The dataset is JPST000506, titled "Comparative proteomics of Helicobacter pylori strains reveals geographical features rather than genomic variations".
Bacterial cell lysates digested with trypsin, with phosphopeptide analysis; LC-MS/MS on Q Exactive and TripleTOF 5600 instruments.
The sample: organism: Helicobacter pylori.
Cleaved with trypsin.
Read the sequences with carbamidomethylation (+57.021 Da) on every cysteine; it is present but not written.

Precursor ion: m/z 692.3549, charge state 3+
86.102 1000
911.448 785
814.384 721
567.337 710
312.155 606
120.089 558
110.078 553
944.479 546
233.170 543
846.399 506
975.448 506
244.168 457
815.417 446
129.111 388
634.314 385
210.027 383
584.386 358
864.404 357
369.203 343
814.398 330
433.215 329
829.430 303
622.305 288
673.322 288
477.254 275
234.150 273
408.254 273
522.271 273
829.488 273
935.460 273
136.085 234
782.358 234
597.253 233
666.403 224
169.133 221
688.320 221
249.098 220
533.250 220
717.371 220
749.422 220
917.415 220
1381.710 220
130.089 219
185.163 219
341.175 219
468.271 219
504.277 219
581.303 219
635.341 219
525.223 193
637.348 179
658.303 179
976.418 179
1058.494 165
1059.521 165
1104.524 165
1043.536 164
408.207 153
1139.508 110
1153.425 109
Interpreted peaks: 129.111 -> Imm-R, 312.155 -> int PVD, 369.203 -> y3, 433.215 -> b4-H2O, 468.271 -> y4, 522.271 -> b5, 567.337 -> y5, 635.341 -> b6, 666.403 -> y6, 749.422 -> b7, 829.488 -> y7, 846.399 -> b8-H2O, 864.404 -> b8, 917.415 -> b9-H2O, 935.460 -> b9, 944.479 -> y8, 1043.536 -> y9
Candidate: EIAHALNDAPVDYVVVHGR
Conf.: 99%
Mods: none
Chemical formula: C92H143N27O28
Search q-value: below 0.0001
Source protein: Probable tRNA-dihydrouridine synthase (dus, O25427)
Observed mass: 2074.043 Da
Stretches of unproven order: E1-A5, H17-R19